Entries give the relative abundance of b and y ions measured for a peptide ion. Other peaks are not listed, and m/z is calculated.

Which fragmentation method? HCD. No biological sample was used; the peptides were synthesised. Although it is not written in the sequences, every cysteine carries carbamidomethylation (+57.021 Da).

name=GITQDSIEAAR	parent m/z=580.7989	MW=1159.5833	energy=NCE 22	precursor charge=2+
m/z          Rel. Int.    assignment
171.113      16           b2
175.119      4            y1
246.156      5            y2
272.160      12           b3
317.193      8            y3
400.219      5            b4
445.222      10           y8++
446.236      15           y4
495.746      100          y9++
515.246      6            b5
552.288      2            y10++
559.320      8            y5
602.278      2            b6
646.352      19           y6
715.362      2            b7
761.379      38           y7
844.405      2            b8
889.437      18           y8
915.442      1            b9
986.479      1            b10
990.485      21           y9

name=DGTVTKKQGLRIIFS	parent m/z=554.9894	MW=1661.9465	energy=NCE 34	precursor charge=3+
m/z          Rel. Int.    assignment
106.050      95           y1
173.056      35           b2
253.118      72           y2
274.103      64           b3
366.202      2            y3
373.172      6            b4
429.738      3            b8++
467.279      2            y8++
474.219      6            b5
531.327      19           y9++
592.841      23           b11++
595.374      26           y10++
635.388      34           y5
645.898      95           y11++
649.383      42           b12++
695.432      74           y12++
705.925      100          b13++
730.409      6            b7
745.956      26           y13++
748.472      6            y6
774.467      6            y14++
779.459      41           b14++
805.493      36           y7
933.552      21           y8
1061.647     13           y9
1189.742     2            y10

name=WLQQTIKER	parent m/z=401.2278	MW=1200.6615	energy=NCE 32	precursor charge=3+
m/z          Rel. Int.    assignment
175.119      57           y1
216.632      3            y3++
273.174      11           y4++
300.171      6            b2
304.162      38           y2
323.698      8            y5++
387.727      9            y6++
428.229      9            b3
432.257      100          y3
451.756      10           y7++
508.298      26           y8++
545.341      47           y4
646.388      79           y5
774.447      87           y6
902.505      9            y7

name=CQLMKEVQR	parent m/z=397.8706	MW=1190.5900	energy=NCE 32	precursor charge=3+
m/z          Rel. Int.    assignment
175.119      39           y1
201.627      2            y3++
289.096      47           b2
303.178      40           y2
330.195      26           y5++
395.716      18           y6++
402.181      32           b3
402.246      71           y3
445.217      1            b7++
452.258      7            y7++
516.287      1            y8++
531.289      100          y4
533.221      1            b4
659.383      54           y5
790.424      19           y6
903.508      1            y7

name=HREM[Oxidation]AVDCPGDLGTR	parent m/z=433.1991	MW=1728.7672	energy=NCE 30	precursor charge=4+
m/z          Rel. Int.    assignment
175.119      27           y1
223.640      3            y4++
285.626      4            b4++
294.167      4            b2
321.145      12           b5++
333.188      100          y3
358.190      15           y7++
370.679      24           b6++
428.193      98           b7++
446.272      76           y4
508.208      78           b8++
561.299      51           y5
585.245      4            b10++
618.321      28           y6
641.282      5            b5
642.758      17           b11++
715.373      10           y7
740.351      5            b6
855.378      24           b7